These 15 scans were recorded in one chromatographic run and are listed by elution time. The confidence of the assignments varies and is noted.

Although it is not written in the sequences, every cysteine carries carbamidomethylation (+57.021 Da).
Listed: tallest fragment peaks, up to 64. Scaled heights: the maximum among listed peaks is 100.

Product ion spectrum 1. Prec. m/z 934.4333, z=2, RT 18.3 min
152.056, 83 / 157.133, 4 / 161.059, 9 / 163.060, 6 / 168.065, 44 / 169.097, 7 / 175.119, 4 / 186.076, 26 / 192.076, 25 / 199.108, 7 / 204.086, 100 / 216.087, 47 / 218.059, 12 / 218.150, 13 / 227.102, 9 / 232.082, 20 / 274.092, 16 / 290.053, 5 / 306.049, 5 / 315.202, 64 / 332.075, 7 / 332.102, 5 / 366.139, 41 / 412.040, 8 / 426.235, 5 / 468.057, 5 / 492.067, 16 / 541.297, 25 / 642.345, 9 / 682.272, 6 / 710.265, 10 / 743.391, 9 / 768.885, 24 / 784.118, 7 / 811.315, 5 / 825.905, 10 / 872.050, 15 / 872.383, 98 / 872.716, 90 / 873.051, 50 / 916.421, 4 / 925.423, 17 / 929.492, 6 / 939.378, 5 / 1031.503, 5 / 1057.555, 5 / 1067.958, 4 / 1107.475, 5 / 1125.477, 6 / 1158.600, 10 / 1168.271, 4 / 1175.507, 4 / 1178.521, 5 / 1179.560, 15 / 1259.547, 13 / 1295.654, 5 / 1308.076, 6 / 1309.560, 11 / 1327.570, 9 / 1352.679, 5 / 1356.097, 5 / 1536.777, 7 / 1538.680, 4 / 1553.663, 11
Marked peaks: 218.150: y2 | 315.202: y3 | 541.297: y5 | 642.345: y6 | 743.391: y7 | 929.492: y9 | 1057.555: y10 | 1158.600: y11 | 1295.654: y12 | 1352.679: y13 | 768.885: y15++ | 825.905: y16++ | 218.059: b2 | 332.102: b3 | 710.265: b7 | 811.315: b8 | 939.378: b9 | 1125.477: b11 | 1327.570: b13 | 1553.663: b15 | 426.235: y4-H2O | 1309.560: b13-H2O | 682.272: a7 | 925.423: p-H2O++
Plausible peptides:
1) GCNPSGHTQSVTTPEPAK, 99%
Bond coverage: 12 of 17; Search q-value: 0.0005

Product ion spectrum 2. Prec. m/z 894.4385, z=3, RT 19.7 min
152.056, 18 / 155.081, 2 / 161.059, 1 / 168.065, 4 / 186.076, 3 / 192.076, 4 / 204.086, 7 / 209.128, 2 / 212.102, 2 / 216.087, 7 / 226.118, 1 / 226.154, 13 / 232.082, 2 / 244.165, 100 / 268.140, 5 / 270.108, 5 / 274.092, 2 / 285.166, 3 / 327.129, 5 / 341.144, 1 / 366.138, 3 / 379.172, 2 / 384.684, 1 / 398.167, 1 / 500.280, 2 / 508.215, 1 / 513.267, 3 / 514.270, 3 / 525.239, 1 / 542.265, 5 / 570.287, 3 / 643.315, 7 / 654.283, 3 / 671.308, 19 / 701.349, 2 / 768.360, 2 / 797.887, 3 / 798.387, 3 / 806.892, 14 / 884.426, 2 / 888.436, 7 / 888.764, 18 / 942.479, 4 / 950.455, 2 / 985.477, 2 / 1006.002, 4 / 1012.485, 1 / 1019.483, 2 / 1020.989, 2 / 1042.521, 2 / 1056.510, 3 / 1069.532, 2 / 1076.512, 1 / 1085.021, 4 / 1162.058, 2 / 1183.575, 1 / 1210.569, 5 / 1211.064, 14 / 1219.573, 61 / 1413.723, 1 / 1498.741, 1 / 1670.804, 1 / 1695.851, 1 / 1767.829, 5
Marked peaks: 244.165: y2 | 513.267: y5 | 570.287: y6 | 1069.532: y12 | 1006.002: y21++ | 285.166: b2 | 542.265: b4 | 671.308: b5 | 768.360: b6 | 384.684: b6++ | 1019.483: b9 | 806.892: b14++ | 985.477: b18++ | 1020.989: b19++ | 1056.510: b20++ | 1085.021: b21++ | 1162.058: b23++ | 1219.573: b24++ | 226.154: y2-H2O | 268.140: b2-NH3 | 525.239: b4-NH3 | 654.283: b5-NH3 | 797.887: b14-H2O++ | 798.387: b14-NH3++ | 1012.485: b19-NH3++ | 1076.512: b21-NH3++ | 1210.569: b24-H2O++ | 1211.064: b24-NH3++ | 514.270: a4 | 643.315: a5 | 888.436: p-H2O+++ | 888.764: p-NH3+++ | 155.081: int. PG | 212.102: int. GPG | 226.118: int. PQ | 270.108: int. PGD | 327.129: int. GPGD | 341.144: int. PDQ
Plausible peptides:
1) QRQEEPPPGPQRPDQSAAAAGPGDPK, 90%
Bond coverage: 12 of 25; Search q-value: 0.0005

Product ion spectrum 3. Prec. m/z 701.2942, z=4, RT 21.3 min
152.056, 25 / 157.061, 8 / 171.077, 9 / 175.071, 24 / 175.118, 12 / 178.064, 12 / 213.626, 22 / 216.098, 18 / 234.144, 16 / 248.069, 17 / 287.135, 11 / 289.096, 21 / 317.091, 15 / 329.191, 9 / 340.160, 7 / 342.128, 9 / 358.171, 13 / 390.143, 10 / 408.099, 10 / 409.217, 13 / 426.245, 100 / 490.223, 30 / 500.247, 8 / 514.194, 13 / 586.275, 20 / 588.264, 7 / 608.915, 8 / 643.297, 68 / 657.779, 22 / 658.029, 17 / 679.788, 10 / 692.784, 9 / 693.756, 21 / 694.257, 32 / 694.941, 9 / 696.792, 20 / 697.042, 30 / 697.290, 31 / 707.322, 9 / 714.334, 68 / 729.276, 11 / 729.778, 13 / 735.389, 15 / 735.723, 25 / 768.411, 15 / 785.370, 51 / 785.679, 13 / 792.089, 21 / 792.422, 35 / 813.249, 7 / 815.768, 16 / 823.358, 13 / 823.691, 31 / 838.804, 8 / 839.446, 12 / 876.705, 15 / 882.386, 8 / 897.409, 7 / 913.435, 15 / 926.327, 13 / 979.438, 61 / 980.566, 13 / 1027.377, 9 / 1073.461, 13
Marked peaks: 234.144: y2 | 882.386: y8 | 979.438: y9 | 490.223: y9++ | 823.358: y22+++ | 876.705: y23+++ | 657.779: y23++++ | 175.071: b2 | 157.061: b2-H2O | 317.091: b3-H2O | 696.792: p-H2O++++ | 697.042: p-NH3++++ | 658.029: y23++++ iso1 | 697.290: p-NH3++++ iso1 | 823.691: y22+++ iso1
Plausible peptides:
1) SSCNGTCGDREDKENIPEDSSMVSK, 60%
Apparently also in the isolation window: CSCSSSSGLTCQAAGCPPGR [z=3] - 175.118: y1 | 248.069: b2 | 329.191: y3 | 408.099: b3 | 426.245: y4 | 586.275: y5 | 643.297: y6 | 714.334: y7 | 785.370: y8 | 813.249: b8 | 913.435: y9 | 926.327: b9 | 1027.377: b10 | 1073.461: y10

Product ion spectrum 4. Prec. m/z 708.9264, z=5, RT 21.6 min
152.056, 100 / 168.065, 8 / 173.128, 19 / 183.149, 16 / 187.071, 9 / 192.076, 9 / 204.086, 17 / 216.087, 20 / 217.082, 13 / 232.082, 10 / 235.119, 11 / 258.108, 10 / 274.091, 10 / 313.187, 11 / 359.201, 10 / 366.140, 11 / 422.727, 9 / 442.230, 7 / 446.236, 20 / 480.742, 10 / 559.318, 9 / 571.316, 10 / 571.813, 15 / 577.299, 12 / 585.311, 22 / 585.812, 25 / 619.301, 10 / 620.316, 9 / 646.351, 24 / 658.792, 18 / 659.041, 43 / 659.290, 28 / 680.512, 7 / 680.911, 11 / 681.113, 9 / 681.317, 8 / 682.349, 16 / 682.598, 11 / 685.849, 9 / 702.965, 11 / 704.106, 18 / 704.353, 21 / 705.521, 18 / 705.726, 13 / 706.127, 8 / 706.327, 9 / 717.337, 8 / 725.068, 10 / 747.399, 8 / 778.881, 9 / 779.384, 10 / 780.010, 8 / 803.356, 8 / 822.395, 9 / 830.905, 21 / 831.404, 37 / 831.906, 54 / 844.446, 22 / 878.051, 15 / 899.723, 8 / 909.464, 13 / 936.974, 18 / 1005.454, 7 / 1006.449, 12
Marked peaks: 359.201: y3 | 446.236: y4 | 559.318: y5 | 646.351: y6 | 747.399: y7 | 844.446: y8 | 422.727: y8++ | 803.356: y23+++ | 680.512: y32^5 | 899.723: b26+++ | 705.521: p-NH3^5 | 705.726: p-NH3^5 iso1
Plausible peptides:
1) AAPHKAEGLEEADTGASGCHSHPEEQPTSISPSR, 60%

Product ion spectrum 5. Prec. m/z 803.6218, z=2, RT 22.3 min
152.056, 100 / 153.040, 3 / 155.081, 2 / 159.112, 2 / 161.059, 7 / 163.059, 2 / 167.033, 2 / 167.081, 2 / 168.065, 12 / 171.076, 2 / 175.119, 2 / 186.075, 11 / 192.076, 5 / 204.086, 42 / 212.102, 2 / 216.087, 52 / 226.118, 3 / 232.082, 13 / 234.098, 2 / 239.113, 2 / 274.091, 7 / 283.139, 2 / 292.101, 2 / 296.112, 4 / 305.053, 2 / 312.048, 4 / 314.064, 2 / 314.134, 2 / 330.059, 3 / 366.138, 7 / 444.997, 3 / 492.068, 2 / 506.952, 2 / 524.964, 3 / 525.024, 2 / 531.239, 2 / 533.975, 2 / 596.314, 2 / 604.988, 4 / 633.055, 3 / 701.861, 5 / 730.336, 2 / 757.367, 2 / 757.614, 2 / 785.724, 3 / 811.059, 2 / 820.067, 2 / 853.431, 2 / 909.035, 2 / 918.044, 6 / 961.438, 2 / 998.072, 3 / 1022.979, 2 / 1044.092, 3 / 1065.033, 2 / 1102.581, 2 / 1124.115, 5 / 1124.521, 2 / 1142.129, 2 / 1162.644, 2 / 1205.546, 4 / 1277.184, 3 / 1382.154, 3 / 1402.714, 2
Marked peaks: none
Plausible peptides: unidentified

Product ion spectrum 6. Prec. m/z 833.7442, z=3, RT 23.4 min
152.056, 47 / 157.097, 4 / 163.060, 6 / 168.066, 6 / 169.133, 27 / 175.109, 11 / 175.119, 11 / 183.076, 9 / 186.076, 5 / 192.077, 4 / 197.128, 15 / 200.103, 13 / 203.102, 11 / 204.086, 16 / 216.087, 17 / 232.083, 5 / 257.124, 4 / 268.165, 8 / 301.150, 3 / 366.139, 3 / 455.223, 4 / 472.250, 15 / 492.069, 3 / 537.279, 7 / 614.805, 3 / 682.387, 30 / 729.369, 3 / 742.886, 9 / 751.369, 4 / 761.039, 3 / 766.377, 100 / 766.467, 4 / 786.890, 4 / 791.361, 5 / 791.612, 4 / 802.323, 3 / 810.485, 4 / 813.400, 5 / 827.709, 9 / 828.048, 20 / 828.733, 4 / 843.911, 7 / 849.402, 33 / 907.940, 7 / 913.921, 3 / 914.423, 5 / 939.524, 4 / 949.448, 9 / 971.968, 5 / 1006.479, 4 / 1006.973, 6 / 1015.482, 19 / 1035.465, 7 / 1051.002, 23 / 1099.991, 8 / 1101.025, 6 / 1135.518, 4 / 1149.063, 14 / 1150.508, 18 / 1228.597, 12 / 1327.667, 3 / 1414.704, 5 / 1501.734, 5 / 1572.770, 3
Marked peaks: 175.119: y1 | 472.250: y4 | 682.387: y6 | 810.485: y7 | 939.524: y8 | 1228.597: y10 | 614.805: y10++ | 1327.667: y11 | 1414.704: y12 | 1501.734: y13 | 751.369: y13++ | 1572.770: y14 | 786.890: y14++ | 843.911: y15++ | 907.940: y16++ | 971.968: y17++ | 1015.482: y18++ | 1051.002: y19++ | 1149.063: y21++ | 766.377: y21+++ | 203.102: b2 | 455.223: y4-NH3 | 1006.479: y18-H2O++ | 1006.973: y18-NH3++ | 175.109: a2 | 268.165: int. PVA
Plausible peptides:
1) TTPVASQQNASSVCEEKPIPAER, 99%
Bond coverage: 16 of 22; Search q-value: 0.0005

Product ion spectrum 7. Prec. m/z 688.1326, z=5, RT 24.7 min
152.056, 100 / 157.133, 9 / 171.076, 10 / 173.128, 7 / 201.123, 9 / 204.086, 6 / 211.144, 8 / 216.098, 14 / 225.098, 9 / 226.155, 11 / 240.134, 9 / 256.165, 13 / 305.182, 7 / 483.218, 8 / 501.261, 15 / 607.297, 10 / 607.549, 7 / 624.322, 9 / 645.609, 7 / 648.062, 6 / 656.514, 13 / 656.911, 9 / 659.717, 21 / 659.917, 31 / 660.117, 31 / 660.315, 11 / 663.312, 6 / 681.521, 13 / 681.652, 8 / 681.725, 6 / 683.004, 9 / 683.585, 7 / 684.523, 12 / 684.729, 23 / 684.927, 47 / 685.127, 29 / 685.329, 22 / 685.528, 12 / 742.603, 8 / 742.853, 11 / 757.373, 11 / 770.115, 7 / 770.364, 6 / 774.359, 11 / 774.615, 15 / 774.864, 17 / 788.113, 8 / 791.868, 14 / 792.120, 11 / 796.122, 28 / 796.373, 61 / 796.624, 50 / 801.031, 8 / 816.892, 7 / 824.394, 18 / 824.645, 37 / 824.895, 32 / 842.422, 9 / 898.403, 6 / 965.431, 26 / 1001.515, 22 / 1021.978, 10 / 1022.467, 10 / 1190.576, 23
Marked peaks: 305.182: y3 | 965.431: y9 | 483.218: y9++ | 1190.576: y11 | 757.373: y14++ | 842.422: y16++ | 1021.978: y19++ | 681.652: y19+++ | 659.717: y30^5 | 256.165: b3 | 201.123: y2-NH3 | 624.322: b12-H2O++ | 684.523: p-H2O^5 | 684.729: p-NH3^5 | 659.917: y30^5 iso1 | 660.117: y30^5 iso2 | 660.315: y30^5 iso3 | 684.927: p-NH3^5 iso1 | 685.127: p-NH3^5 iso2 | 685.329: p-NH3^5 iso3
Plausible peptides:
1) AALSQKPLNNNNEDDEGISHVPKPYGNNDSAK, 60%

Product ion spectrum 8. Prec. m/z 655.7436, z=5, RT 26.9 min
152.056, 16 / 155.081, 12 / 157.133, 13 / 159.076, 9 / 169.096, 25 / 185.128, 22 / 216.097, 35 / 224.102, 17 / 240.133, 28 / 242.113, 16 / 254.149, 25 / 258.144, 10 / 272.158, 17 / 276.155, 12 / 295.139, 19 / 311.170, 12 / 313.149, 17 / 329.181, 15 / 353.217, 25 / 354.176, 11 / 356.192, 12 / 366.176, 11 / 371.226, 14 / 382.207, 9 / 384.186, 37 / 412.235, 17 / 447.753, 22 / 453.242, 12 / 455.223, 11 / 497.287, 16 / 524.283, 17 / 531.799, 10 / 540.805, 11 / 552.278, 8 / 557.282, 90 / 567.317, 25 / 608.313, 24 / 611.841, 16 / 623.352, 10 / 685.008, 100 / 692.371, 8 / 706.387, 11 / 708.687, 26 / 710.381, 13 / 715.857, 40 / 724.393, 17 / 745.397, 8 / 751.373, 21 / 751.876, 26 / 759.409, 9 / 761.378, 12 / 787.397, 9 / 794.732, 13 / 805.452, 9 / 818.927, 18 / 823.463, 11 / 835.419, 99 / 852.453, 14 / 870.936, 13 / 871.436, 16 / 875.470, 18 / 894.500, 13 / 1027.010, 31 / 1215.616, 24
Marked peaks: 276.155: y2 | 1215.616: y11 | 608.313: y11++ | 715.857: y14++ | 751.373: y15++ | 835.419: y17++ | 557.282: y17+++ | 870.936: y18++ | 1027.010: y22++ | 685.008: y22+++ | 708.687: y23+++ | 761.378: y25+++ | 185.128: b2 | 272.158: b3 | 371.226: b4 | 724.393: b9 | 823.463: b10 | 894.500: b11 | 258.144: y2-H2O | 254.149: b3-H2O | 353.217: b4-H2O | 706.387: b9-H2O | 805.452: b10-H2O | 157.133: a2 | 155.081: int. PG | 159.076: int. AS | 169.096: int. PA | 216.097: int. GSA | 224.102: int. PGS-H2O | 240.133: int. AAP | 242.113: int. PGS | 311.170: int. AAPA | 313.149: int. APGS | 329.181: int. AVSA | 354.176: int. PAGGA | 384.186: int. PGSAA | 453.242: int. PAGGAV | 455.223: int. PAAGSA | 751.876: y15++ iso1 | 871.436: y18++ iso1
Plausible peptides:
1) LASVPAGGAVAVSAAPGSAAPAAGSAPAAAEEKKDEK, 90%
Bond coverage: 15 of 36; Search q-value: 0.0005

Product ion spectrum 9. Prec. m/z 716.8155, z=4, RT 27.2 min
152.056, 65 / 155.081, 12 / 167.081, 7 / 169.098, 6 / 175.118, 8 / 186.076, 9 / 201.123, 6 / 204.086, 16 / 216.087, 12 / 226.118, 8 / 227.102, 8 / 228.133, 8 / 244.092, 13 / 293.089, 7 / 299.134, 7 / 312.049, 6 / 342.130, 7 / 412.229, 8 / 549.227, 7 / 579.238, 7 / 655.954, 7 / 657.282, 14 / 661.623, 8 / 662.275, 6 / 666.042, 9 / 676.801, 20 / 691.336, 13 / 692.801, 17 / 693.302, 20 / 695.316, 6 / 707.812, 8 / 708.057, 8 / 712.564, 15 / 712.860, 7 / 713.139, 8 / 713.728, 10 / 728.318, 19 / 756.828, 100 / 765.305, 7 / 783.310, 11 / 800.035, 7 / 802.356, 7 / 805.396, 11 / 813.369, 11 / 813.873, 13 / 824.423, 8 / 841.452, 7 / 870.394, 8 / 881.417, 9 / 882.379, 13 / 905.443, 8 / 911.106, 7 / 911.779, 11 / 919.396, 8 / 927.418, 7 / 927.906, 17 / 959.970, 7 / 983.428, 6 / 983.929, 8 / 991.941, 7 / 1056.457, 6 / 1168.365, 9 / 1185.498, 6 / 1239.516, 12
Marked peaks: 412.229: y3 | 927.418: y7 | 1056.457: y8 | 1185.498: y9 | 657.282: y11++ | 692.801: y12++ | 728.318: y13++ | 756.828: y14++ | 813.369: y15++ | 870.394: y16++ | 927.906: y17++ | 991.941: y18++ | 661.623: y18+++ | 783.310: b8 | 882.379: b9 | 1239.516: b12 | 919.396: y17-NH3++ | 983.428: y18-NH3++ | 549.227: b6-H2O | 765.305: b8-H2O | 712.564: p-NH3++++ | 155.081: int. GP | 201.123: int. TV | 227.102: int. PE | 228.133: int. VQ | 244.092: int. QD | 342.130: int. PED | 693.302: y12++ iso1 | 813.873: y15++ iso1 | 983.929: y18-NH3++ iso1
Plausible peptides:
1) EGPGPEDTVQDNLGAAGAEEEQEEHQK, 99%
Bond coverage: 13 of 26; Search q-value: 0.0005

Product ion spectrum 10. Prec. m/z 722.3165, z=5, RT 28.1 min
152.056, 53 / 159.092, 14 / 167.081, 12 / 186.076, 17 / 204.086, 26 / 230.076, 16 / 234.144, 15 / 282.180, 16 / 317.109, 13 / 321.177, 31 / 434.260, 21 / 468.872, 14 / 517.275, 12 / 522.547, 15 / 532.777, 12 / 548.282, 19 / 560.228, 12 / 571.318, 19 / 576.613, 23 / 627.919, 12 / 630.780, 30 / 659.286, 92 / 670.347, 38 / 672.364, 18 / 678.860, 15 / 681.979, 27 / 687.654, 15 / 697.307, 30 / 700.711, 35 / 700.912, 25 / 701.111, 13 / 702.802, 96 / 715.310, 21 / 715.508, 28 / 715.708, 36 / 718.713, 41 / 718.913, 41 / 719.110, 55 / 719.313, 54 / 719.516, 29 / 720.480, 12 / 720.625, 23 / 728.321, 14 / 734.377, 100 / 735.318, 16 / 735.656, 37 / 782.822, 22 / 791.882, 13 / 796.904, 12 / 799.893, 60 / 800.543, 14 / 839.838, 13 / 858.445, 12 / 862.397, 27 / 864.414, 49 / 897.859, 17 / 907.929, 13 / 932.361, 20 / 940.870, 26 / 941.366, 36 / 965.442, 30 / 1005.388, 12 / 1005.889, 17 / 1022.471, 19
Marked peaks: 234.144: y2 | 321.177: y3 | 434.260: y4 | 571.318: y5 | 672.364: y6 | 858.445: y7 | 630.780: y11++ | 659.286: y12++ | 702.802: y13++ | 468.872: y13+++ | 782.822: y14++ | 839.838: y15++ | 560.228: y15+++ | 940.870: y17++ | 1005.388: y18++ | 670.347: b12++ | 734.377: b13++ | 799.893: b14++ | 864.414: b15++ | 576.613: b15+++ | 907.929: b16++ | 965.442: b17++ | 1022.471: b18++ | 681.979: b18+++ | 735.318: b19+++ | 932.361: y17-NH3++ | 718.713: p-H2O^5 | 718.913: p-NH3^5 | 230.076: int. DN | 317.109: int. SDN | 159.092: imm. W | 719.110: p-NH3^5 iso1 | 719.313: p-NH3^5 iso2 | 719.516: p-NH3^5 iso3 | 735.656: b19+++ iso1 | 941.366: y17++ iso1 | 1005.889: y18++ iso1
Plausible peptides:
1) KIALESEGRPEEQMESDNCSGGDDDWTHLSSK, 99%
Bond coverage: 16 of 31; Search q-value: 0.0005

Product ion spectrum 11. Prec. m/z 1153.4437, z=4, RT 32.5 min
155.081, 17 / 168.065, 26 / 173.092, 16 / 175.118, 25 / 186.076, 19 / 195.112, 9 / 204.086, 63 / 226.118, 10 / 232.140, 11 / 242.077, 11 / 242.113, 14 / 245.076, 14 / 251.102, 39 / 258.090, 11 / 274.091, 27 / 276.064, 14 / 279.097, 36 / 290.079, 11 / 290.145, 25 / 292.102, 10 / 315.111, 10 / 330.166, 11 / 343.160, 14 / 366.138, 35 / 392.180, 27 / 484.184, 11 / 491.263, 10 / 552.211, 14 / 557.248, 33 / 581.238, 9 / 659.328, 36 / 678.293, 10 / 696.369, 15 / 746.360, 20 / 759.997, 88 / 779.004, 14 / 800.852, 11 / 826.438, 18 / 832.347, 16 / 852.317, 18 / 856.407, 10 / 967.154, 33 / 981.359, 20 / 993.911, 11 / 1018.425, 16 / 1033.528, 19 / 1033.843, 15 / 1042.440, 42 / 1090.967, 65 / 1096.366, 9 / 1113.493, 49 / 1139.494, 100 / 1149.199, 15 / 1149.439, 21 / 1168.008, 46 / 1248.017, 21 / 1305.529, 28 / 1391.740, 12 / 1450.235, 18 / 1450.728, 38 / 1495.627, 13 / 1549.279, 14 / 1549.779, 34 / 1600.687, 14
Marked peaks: 491.263: y4 | 856.407: y8 | 1113.493: y10 | 557.248: y10++ | 1600.687: y14 | 800.852: y14++ | 993.911: y17++ | 1042.440: y18++ | 1090.967: y19++ | 1139.494: y20++ | 759.997: y20+++ | 1168.008: y21++ | 779.004: y21+++ | 1248.017: y22++ | 832.347: y22+++ | 1305.529: y23++ | 279.097: b2 | 392.180: b3 | 552.211: b4 | 852.317: b7 | 981.359: b8 | 251.102: a2 | 155.081: int. GP | 195.112: int. PP | 245.076: int. ED | 258.090: int. PC | 276.064: int. CD | 290.079: int. CE | 315.111: int. CGP | 484.184: int. PPCE | 581.238: int. PPPCE | 678.293: int. PPPPCE
Plausible peptides:
1) DYLCDGQEDCEDGSDELDCGPPPPCEPNEFPCGNGHCALK, 90%
Bond coverage: 16 of 39; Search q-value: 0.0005

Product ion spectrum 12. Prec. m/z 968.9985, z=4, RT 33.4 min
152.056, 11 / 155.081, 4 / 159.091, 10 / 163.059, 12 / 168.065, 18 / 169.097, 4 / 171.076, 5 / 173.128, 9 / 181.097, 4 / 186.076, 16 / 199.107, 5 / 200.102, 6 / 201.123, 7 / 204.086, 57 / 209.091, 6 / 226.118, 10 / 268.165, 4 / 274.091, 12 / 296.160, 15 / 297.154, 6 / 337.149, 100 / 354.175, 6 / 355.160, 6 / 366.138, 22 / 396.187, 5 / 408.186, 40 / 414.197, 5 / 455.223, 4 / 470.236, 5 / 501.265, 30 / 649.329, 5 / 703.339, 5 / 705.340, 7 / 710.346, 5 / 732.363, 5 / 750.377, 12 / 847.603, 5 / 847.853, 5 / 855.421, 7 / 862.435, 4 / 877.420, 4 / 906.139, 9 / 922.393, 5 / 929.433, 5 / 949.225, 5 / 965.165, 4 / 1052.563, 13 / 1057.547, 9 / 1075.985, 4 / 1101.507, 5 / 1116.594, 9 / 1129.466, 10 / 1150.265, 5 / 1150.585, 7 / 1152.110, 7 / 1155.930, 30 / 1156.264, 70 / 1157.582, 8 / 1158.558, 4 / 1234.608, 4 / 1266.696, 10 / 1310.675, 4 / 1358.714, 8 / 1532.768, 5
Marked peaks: 1266.696: y10 | 1052.563: y19++ | 1116.594: y20++ | 1152.110: y21++ | 1358.714: y25++ | 906.139: y25+++ | 1057.547: y29+++ | 1155.930: y32+++ | 209.091: b2 | 337.149: b3 | 408.186: b4 | 703.339: b7 | 181.097: a2 | 268.165: int. GLP | 296.160: int. PPT | 297.154: int. PQA | 354.175: int. PQQ | 414.197: int. QTPS | 455.223: int. TPQQ | 649.329: int. PPTPQQ | 1156.264: y32+++ iso1
Plausible peptides:
1) (pyro)-QPQAPPTPQQTPSTQAQGLPAQAQATPQHQQQLFLK, 90%
Bond coverage: 9 of 35; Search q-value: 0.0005

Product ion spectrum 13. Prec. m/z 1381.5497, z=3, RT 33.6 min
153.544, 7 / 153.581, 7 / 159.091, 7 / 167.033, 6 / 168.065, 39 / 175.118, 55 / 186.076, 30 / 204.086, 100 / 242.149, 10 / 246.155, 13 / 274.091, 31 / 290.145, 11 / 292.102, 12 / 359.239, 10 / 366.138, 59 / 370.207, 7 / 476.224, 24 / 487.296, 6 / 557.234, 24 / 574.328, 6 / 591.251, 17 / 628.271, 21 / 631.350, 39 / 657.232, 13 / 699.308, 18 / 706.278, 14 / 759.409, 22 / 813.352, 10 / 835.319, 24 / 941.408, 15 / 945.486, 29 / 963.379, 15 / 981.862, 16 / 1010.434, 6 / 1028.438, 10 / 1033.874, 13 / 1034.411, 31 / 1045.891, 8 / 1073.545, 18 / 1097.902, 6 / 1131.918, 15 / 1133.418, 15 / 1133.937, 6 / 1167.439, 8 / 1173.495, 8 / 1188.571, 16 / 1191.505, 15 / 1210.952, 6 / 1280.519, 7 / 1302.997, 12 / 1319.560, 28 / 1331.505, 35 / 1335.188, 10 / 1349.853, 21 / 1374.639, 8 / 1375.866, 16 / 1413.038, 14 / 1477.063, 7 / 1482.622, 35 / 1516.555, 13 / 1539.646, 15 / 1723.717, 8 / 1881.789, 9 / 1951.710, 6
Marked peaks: 175.118: y1 | 290.145: y2 | 476.224: y3 | 591.251: y4 | 706.278: y5 | 835.319: y6 | 963.379: y7 | 1034.411: y8 | 1516.555: y12 | 981.862: y18++ | 1045.891: y20++ | 557.234: b4 | 628.271: b5 | 699.308: b6 | 813.352: b7 | 941.408: b8 | 1028.438: b9 | 1191.505: b10 | 1319.560: b11 | 1482.622: b12 | 1539.646: b13 | 1723.717: b15 | 1881.789: b17 | 1280.519: y10-CH4SO | 1010.434: b9-H2O | 1173.495: b10-H2O | 1375.866: p-NH3+++ | 159.091: imm. W
Plausible peptides:
1) (ac)-VDYHAANQSYQYGPSSAGNGAGGGGSMGDYM(ox)AQEDDWDR, 98%
Bond coverage: 23 of 38; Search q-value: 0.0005

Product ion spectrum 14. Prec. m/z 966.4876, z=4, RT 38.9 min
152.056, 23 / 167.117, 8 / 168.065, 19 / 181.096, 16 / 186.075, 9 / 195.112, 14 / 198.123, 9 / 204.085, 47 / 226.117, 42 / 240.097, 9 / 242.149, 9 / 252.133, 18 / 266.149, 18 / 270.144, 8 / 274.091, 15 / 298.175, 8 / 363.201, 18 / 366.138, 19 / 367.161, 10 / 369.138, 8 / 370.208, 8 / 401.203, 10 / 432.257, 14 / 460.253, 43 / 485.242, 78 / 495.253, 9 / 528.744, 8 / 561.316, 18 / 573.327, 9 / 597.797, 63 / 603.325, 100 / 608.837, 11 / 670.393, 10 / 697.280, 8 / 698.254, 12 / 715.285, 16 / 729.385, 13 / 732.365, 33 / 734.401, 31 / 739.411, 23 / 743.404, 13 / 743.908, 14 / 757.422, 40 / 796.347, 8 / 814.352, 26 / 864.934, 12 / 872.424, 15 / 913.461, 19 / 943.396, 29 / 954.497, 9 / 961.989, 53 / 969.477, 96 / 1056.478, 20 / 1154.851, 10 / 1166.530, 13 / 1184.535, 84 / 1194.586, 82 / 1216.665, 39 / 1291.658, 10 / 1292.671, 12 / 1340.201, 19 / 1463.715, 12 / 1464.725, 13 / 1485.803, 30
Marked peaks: 603.325: y5 | 872.424: y8 | 969.477: y9 | 485.242: y9++ | 1194.586: y11 | 597.797: y11++ | 1463.715: y14 | 732.365: y14++ | 864.934: y17++ | 913.461: y18++ | 961.989: y19++ | 1291.658: y26++ | 1340.201: y27++ | 715.285: b6 | 814.352: b7 | 943.396: b8 | 1056.478: b9 | 1184.535: b10 | 240.097: b2-NH3 | 369.138: b3-NH3 | 697.280: b6-H2O | 698.254: b6-NH3 | 796.347: b7-H2O | 1166.530: b10-H2O | 167.117: int. PP-CO | 195.112: int. PP | 198.123: int. QP-CO | 226.117: int. QP | 242.149: int. LQ | 252.133: int. PPG | 266.149: int. PPA | 270.144: int. APT | 298.175: int. PLS | 363.201: int. PPPA | 367.161: int. PPGD | 460.253: int. PPPPA | 495.253: int. PTAPQ | 1464.725: y14 iso1
Plausible peptides:
1) QQEEEAVELQPPPPAPLSPPPPAPTAPQPPGDPLMSR, 90%
Bond coverage: 14 of 36; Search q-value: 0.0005

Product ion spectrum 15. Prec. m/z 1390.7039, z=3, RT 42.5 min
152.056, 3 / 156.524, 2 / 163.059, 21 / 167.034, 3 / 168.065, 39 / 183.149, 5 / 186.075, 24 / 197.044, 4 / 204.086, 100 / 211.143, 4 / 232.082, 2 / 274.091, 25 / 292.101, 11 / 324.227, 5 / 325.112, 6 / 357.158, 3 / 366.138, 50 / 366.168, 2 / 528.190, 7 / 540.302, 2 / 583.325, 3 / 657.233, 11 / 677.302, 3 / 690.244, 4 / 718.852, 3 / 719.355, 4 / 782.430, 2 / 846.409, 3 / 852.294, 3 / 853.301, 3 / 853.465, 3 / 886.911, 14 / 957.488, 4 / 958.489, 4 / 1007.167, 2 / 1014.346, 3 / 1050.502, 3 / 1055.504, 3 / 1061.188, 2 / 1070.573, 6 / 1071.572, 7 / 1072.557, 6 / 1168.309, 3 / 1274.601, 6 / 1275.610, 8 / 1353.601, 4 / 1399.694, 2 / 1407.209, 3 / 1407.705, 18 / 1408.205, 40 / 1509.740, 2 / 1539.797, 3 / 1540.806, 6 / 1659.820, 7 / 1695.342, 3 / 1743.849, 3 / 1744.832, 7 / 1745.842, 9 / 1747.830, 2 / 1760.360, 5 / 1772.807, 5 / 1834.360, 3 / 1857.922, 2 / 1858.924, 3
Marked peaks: 1353.601: y12 | 677.302: y12++ | 1772.807: y16 | 886.911: y16++ | 540.302: b5 | 782.430: b7 | 853.465: b8
Plausible peptides:
1) DTPILLEAPTGLAEGSSLHTPLALPPPQPPQPSCSPCAPR, 60%

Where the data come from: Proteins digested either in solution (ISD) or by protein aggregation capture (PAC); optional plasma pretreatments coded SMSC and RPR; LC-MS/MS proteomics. Protease for the digest: trypsin. Fragmentation was carried out by HCD.